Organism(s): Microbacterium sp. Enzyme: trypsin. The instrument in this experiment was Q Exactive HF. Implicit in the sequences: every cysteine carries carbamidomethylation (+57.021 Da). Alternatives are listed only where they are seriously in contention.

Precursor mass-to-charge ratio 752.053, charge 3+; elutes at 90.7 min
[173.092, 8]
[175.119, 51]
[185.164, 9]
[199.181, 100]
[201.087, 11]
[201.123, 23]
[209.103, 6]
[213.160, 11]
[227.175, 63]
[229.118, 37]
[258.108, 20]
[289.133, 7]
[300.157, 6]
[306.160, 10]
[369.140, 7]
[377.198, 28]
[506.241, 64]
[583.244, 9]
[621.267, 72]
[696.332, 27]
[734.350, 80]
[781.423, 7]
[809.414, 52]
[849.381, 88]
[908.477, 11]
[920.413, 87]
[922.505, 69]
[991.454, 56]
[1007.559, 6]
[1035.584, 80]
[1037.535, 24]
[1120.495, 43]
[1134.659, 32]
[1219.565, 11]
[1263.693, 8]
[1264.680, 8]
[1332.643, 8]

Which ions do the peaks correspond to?
ion	m/z
y1 +R	175.119
y2 +M	306.160
y3 +A	377.198
y4 +E	506.241
y5 +D	621.267
y6 +L	734.350
y7 +D	849.381
y8 +A	920.413
y9 +A	991.454
y10 +E	1120.495
y11 +V	1219.565
y12 +L	1332.643
b2 +IL	227.175
b8	809.414
b9 +L	922.505
b10 +L	1035.584
b11 +V	1134.659
b12 +E	1263.693
y2-NH3	289.133
a2	199.181
a8	781.423
internal-TA	173.092
internal-LV-CO	185.164
internal-EA	201.087
internal-VE-CO	201.123
internal-HA	209.103
internal-LV	213.160
internal-VE	229.118
internal-AAD	258.108
internal-VEA	300.157

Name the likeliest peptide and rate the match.
ILTASDHALLVEAADLDEAMR, high, 99%